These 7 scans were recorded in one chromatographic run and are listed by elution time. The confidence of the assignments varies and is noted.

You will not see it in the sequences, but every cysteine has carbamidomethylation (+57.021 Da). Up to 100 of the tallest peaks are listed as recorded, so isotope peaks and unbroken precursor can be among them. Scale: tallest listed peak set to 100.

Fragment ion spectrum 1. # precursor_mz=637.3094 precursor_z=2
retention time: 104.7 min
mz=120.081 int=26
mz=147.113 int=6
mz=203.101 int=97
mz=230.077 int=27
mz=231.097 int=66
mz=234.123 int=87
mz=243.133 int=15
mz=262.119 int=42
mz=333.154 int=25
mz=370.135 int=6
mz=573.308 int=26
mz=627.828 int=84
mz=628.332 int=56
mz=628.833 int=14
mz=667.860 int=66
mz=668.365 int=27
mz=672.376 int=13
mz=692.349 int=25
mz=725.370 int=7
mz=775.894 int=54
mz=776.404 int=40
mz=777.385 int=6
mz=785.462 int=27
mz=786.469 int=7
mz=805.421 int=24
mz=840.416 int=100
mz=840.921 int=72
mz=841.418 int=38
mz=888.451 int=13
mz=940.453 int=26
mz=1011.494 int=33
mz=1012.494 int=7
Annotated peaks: 147.113: y(1), 777.385: y(7), 940.453: y(8), 1011.494: y(9), 262.119: b(2), 333.154: b(3), 234.123: a(2), 120.081: immonium F, 1012.494: y(9) M+1
Peptide matches:
* NFAYQNMGTVK with an M+1 precursor [75%]

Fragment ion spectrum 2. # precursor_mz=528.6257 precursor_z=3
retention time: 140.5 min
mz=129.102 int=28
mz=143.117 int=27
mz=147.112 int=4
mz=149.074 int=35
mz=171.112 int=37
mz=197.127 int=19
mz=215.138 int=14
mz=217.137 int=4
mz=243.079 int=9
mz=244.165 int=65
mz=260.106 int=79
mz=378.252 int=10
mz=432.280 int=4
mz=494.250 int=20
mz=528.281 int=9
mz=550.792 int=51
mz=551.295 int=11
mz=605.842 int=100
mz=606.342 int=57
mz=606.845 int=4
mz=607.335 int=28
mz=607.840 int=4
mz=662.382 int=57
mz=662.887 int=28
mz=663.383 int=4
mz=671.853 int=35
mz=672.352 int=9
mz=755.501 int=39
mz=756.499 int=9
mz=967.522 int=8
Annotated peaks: 147.112: y(1), 244.165: y(2), 605.842: y(11)^2+, 662.382: y(12)^2+, 260.106: b(2), 129.102: y(1)-H2O, 243.079: b(2)-NH3, 606.342: y(11)^2+ M+1, 606.845: y(11)^2+ M+2, 662.887: y(12)^2+ M+1, 663.383: y(12)^2+ M+2
Peptide matches:
* MQLPAELRAEVTPK with an M+1 precursor [90%]
Modifications: none; Calculated mass: 1581.8549 Da; Cleavages seen: 4 of 13

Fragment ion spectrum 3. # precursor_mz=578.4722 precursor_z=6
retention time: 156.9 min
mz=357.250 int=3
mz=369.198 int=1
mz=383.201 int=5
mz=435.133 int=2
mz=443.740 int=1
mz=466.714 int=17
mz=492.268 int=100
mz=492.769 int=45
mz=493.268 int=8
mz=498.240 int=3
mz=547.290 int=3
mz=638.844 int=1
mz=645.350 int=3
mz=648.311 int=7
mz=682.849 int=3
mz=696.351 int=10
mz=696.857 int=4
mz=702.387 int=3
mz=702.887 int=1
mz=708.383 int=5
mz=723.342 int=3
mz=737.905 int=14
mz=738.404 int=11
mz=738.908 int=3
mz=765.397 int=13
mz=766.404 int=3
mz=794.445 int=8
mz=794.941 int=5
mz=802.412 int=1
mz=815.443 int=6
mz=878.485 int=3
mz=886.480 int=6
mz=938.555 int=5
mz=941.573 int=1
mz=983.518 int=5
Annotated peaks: 369.198: y(3), 498.240: y(4), 708.383: y(6), 765.397: y(7), 383.201: y(7)^2+, 878.485: y(8), 547.290: y(10)^2+, 802.412: y(16)^2+, 702.387: b(14)^2+, 737.905: b(15)^2+, 492.268: b(15)^3+, 794.445: b(16)^2+, 702.887: b(14)^2+ M+1, 738.404: b(15)^2+ M+1, 738.908: b(15)^2+ M+2, 766.404: y(7) M+1, 794.941: b(16)^2+ M+1
Peptide matches:
* ALKPGARPLDETPGAILCPADGAVSQLGPIEHGR with an M+2 precursor [90%]
Modifications: only the fixed ones; Calculated mass: 3462.8042 Da; Cleavages seen: 10 of 33

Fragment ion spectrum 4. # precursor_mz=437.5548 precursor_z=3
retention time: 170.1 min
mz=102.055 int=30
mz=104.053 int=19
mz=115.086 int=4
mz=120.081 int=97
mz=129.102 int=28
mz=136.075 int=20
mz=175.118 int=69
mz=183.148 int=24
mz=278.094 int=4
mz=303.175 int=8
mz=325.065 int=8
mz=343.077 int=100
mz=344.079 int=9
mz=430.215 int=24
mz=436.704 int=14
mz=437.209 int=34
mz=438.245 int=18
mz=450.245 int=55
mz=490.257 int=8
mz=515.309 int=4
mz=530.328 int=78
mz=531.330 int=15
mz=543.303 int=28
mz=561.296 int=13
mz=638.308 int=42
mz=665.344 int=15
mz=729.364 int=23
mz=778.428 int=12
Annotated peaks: 175.118: y(1), 303.175: y(2), 450.245: y(3), 638.308: y(5), 430.215: b(3), 543.303: b(4), 729.364: b(6), 515.309: a(4), 102.055: immonium E, 104.053: immonium M, 120.081: immonium F
Peptide matches:
* RWSIEGMFQR with an M+1 precursor [99%]
Modifications: none; Calculated mass: 1308.6397 Da; Cleavages seen: 7 of 9

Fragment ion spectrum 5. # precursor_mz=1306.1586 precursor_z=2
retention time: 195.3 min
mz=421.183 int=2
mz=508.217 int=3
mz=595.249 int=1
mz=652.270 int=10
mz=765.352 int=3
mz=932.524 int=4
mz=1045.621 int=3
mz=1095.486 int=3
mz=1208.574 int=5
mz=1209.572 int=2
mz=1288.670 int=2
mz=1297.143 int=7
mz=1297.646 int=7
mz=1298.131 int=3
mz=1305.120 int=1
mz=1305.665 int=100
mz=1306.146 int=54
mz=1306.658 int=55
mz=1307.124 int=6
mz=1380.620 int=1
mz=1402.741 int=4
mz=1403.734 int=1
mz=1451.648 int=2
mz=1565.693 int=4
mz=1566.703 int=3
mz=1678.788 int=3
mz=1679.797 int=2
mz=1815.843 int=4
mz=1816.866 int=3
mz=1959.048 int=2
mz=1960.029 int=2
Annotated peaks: 421.183: y(4), 508.217: y(5), 595.249: y(6), 652.270: y(7), 765.352: y(8), 1095.486: y(11), 1208.574: y(12), 1380.620: y(14), 1451.648: y(15), 1565.693: y(16), 1678.788: y(17), 1815.843: y(18), 932.524: b(8), 1045.621: b(9), 1402.741: b(13), 1959.048: b(18), 1297.143: precursor-NH3^2+, 1209.572: y(12) M+1, 1297.646: precursor-NH3^2+ M+1, 1403.734: b(13) M+1, 1566.703: y(16) M+1, 1679.797: y(17) M+1
Peptide matches:
* IVQNLNLHLNAGDIGCLLGSSGCGK with an M+1 precursor [99%]
Modifications: only the fixed ones; Calculated mass: 2609.3054 Da; Cleavages seen: 12 of 24

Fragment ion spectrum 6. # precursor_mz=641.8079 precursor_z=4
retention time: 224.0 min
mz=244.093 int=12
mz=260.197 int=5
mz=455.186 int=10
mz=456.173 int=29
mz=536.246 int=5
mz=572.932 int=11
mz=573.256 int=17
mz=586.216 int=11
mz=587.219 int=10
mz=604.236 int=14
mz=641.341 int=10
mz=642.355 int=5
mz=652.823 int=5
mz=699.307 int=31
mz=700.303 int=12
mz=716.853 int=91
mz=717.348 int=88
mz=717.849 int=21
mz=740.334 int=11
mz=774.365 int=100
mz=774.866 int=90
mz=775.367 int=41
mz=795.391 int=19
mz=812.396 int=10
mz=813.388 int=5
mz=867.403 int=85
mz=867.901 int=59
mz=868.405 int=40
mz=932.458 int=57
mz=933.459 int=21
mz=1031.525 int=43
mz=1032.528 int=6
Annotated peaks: 795.391: y(6), 932.458: y(7), 1031.525: y(8), 652.823: y(10)^2+, 716.853: y(12)^2+, 774.365: y(13)^2+, 867.403: y(14)^2+, 812.396: y(21)^3+, 604.236: b(6), 455.186: b(5)-H2O, 456.173: b(5)-NH3, 699.307: b(7)-H2O, 813.388: b(8)-NH3, 244.093: internal-GAD, 774.866: y(13)^2+ M+1, 775.367: y(13)^2+ M+2, 867.901: y(14)^2+ M+1, 868.405: y(14)^2+ M+2, 933.459: y(7) M+1, 1032.528: y(8) M+1
Peptide matches:
* QTGADMLLWDGACIVHEEFKSR with an M+1 precursor [90%]
Modifications: only the fixed ones; Calculated mass: 2562.1995 Da; Cleavages seen: 9 of 21

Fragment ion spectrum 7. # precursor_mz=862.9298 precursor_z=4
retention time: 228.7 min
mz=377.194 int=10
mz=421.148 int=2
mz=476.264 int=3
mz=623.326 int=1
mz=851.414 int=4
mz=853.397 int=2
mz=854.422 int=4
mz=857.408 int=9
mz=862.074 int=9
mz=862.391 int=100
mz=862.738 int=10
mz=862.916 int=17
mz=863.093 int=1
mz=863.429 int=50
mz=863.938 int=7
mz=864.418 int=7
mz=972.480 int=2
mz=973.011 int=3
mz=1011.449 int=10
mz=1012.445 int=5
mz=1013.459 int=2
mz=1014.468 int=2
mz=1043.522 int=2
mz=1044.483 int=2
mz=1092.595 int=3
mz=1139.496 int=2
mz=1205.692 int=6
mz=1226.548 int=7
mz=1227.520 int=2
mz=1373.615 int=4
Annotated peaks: 377.194: y(3), 476.264: y(4), 623.326: y(5), 851.414: y(7), 1011.449: y(8), 1139.496: y(9), 1226.548: y(10), 1373.615: y(11), 1043.522: y(27)^3+, 1014.468: y(17)-H2O^2+, 973.011: b(18)-NH3^2+, 1012.445: y(8) M+1
Peptide matches:
* YGVTLLLSSQRPSEISETIFSQCNNFVAMR with an M+1 precursor [90%]
Modifications: only the fixed ones; Calculated mass: 3446.6963 Da; Cleavages seen: 9 of 29

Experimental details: The specimen is from Pseudomonas putida KT2440. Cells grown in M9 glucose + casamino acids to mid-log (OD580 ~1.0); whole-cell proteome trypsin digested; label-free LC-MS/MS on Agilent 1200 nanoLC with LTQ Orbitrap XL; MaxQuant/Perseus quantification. Recorded for this sample: strain: PaW85 (KT2440 isogenic); material: whole cells; genotype: rluA deletion; medium: M9 glucose + casamino acids; time: mid-log phase. Proteins were proteolysed with trypsin. Mass spectrometer used: LTQ Orbitrap XL.